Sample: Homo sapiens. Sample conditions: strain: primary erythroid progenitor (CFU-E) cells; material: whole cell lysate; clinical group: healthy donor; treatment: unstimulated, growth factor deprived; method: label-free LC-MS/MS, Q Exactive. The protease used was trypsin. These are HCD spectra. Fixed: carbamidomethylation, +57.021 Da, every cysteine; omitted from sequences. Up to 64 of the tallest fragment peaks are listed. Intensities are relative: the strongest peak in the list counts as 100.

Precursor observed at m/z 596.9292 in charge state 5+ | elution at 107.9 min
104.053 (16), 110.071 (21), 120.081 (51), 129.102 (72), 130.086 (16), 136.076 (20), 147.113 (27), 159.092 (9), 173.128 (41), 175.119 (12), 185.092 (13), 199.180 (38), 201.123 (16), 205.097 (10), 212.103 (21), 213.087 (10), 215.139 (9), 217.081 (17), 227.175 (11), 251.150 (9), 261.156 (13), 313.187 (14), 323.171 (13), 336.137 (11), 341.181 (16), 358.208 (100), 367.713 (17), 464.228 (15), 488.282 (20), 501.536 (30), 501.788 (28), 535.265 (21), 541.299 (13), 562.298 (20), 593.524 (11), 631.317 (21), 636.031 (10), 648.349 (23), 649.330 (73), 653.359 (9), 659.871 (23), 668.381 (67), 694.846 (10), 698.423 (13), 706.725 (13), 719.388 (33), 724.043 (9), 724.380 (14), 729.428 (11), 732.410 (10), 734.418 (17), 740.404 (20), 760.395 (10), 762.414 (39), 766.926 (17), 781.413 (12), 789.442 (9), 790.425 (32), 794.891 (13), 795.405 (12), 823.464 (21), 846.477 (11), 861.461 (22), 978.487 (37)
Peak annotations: y1 = 147.113 | y2 = 261.156 | y3 = 358.208 | y6 = 698.423 | y13+++ = 488.282 | y14++ = 789.442 | y17+++ = 636.031 | y18+++ = 668.381 | y19+++ = 706.725 | y20+++ = 740.404 | b4 = 562.298 | b5 = 649.330 | b6 = 762.414 | b8 = 978.487 | b19+++ = 724.043 | y1-H2O = 129.102 | y1-NH3 = 130.086 | y3-NH3 = 341.181 | b5-H2O = 631.317 | b14-NH3++ = 794.891 | a6 = 734.418 | p-NH3^5 = 593.524 | internal SL-CO = 173.128 | internal PS = 185.092 | internal LI-CO = 199.180 | internal SL = 201.123 | internal PN = 212.103 | internal DP = 213.087 | internal LT = 215.139 | internal ES = 217.081 | internal LI = 227.175 | internal LH = 251.150 | internal PSK = 313.187 | internal PSKLD = 541.299 | immonium H = 110.071 | immonium Y = 136.076 | b19+++ M+1 = 724.380
Suggested sequence: IRYESLTDPSKLDSGKELHINLIPNK [almost certain]
Modified residues: none; Elemental formula: C132H218N36O42; Calculated mass: 2979.6029 Da; Precursor mass error: +2.2 ppm; Explained intensity: 65%; Bond coverage: 13 of 25; Species: Homo sapiens; Residues the ladder does not order: I1-E4, S10-L12, S14-H19, N21-I23